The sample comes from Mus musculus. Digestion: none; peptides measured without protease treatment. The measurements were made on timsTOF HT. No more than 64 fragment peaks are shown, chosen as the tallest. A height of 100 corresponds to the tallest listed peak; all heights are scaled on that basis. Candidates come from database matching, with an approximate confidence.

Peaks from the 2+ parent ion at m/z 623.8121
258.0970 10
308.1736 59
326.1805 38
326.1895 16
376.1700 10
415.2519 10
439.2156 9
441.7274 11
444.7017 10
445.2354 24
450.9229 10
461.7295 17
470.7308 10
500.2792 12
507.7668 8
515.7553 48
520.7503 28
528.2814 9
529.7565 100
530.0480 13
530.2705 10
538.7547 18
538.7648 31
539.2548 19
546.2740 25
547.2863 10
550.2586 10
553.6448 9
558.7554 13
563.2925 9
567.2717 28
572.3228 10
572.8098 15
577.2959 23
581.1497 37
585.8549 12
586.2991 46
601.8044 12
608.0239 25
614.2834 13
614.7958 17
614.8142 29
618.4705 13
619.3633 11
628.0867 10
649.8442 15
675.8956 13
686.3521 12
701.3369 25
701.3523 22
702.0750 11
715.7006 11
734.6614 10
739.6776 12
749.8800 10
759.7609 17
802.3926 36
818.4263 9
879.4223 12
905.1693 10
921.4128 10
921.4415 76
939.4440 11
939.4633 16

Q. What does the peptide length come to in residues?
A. Residue count: 11.

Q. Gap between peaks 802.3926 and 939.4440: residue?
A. Observed 137.0514, residue mass 137.0589, matched to histidine (H).

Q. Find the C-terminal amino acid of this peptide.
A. G = glycine.

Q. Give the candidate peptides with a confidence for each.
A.
1) LGHHTPFMHLG [0.99]

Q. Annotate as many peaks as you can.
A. 308.1736: b3, 326.1805: y3, 376.1700: PFM internal, 439.2156: y4-H2O, 445.2354: b4, 520.7503: b9-H2O++, 529.7565: b9++, 538.7547: y9++, 539.2548: y9++ isotope, 546.2740: b5, 567.2717: y10++, 577.2959: b10-H2O++, 586.2991: b10++, 614.8142: prec-H2O++, 701.3369: y6, 802.3926: y7, 921.4415: b8, 939.4440: y8

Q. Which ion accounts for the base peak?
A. The signal at m/z 529.7565 is annotated b9++: the first 9 residues (LGHHTPFMH), charge 2+.

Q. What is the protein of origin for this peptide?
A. Alpha-aminoadipic semialdehyde synthase, mitochondrial (Aass, Q99K67), residues 173 to 183.